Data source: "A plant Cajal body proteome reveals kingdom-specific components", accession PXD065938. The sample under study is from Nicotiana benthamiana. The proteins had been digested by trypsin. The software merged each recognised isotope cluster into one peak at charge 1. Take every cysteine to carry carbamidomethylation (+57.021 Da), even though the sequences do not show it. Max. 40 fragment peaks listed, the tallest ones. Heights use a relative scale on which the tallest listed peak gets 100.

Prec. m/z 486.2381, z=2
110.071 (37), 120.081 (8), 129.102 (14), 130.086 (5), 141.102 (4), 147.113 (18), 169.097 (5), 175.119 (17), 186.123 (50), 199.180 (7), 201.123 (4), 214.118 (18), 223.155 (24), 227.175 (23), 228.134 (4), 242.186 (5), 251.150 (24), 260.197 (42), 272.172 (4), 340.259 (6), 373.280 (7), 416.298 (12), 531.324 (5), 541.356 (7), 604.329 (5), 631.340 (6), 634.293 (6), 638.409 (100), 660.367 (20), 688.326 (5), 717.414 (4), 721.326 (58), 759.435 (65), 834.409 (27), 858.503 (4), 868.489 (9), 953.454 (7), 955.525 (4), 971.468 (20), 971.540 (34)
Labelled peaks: 175.119 (y1+ +R) | 634.293 (y5+) | 721.326 (y6+ +S) | 834.409 (y7+ +L) | 251.150 (b2+ +HL) | 223.155 (a2+) | 971.468 (parent+) | 110.071 (imm. H)
Ranking: {"HLSWSGER": "95%"}
Calculated monoisotopic mass: 970.4621 Da
Mass error: -0.4 ppm
Matched intensity: 29%
Backbone bonds with an ion: 4 of 7
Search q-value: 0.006
Measured neutral mass: 970.462 Da